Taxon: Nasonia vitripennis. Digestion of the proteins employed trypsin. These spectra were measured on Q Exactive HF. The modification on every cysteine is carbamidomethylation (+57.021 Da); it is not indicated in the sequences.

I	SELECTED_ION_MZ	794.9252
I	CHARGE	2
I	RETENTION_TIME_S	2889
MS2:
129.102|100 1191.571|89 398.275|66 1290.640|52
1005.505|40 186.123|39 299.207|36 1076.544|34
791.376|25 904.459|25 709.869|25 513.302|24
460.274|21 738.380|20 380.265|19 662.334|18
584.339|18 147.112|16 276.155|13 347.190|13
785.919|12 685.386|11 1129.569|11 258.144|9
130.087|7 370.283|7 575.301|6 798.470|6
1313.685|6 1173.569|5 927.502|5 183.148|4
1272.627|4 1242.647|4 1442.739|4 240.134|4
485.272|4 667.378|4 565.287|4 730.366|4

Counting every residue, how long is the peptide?
The peptide has 15 residues.

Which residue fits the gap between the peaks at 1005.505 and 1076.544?
Taking the difference yields 71.039, in agreement with alanine (A), residue mass 71.037.

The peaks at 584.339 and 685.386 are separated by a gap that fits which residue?
The spacing comes out at 101.047. That corresponds to threonine (T), residue mass 101.048.

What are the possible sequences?
LGKVDATIESDLAEK
How sure: very strong

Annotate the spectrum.
129.102 y1-H2O; 130.087 y1-NH3; 147.112 y1; 186.123 internal-GK; 258.144 y2-H2O; 276.155 y2; 299.207 b3; 347.190 y3; 380.265 b4-H2O; 398.275 b4; 460.274 y4; 513.302 b5; 565.287 b11++; 575.301 y5; 584.339 b6; 662.334 y6; 667.378 b7-H2O; 685.386 b7; 709.869 y13++; 738.380 y14++; 785.919 parent-H2O++; 791.376 y7; 798.470 b8; 904.459 y8; 1005.505 y9; 1076.544 y10; 1129.569 b11; 1173.569 y11-H2O; 1191.571 y11; 1242.647 b12; 1272.627 y12-H2O; 1290.640 y12; 1313.685 b13; 1442.739 b14

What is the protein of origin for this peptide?
Protein disulfide-isomerase (100121753, A0A7M7G6G1), residues 81 to 95.

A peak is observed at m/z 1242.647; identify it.
Ion b12 is the peak at m/z 1242.647: the first 12 residues (LGKVDATIESDL), charge 1+.

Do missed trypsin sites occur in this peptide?
Missed after K3; count 1.

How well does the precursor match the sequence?
The calculated m/z comes out at 794.9251, for an error of +0.2 ppm.